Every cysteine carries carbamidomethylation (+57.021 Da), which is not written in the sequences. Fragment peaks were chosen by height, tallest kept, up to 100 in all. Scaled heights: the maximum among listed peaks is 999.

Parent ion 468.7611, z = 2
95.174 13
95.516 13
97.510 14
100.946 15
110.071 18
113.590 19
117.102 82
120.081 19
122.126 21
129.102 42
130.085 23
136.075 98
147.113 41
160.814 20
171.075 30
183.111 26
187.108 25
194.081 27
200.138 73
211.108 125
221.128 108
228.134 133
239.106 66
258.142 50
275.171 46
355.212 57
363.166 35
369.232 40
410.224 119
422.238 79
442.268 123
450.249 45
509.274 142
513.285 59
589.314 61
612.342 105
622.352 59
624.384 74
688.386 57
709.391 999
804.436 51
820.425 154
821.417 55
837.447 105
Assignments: 120.08 F immonium | 129.10 y1-18 | 130.09 y1-17 | 147.11 y1 | 200.14 a2 | 211.11 b2-17 | 228.13 b2 | 258.14 y2-17 | 275.17 y2 | 363.17 SFQ internal | 410.22 y7-18^2 | 422.24 y3 | 509.27 y4 | 622.35 y5 | 709.39 y6 | 820.43 y7-17 | 837.45 y7
Best hit: VQSLSFQK (0.99)
Formula: C42H69N11O13 | Calculated mass: 935.5076 Da | Share of listed intensity explained: 63% | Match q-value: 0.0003

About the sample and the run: Sample organism: Drosophila melanogaster. Conditions of this sample: strain: S2 cells; material: nuclear extract; extract: immunoprecipitation eluate. Digestion was done with trypsin. Measured on Orbitrap Fusion Lumos.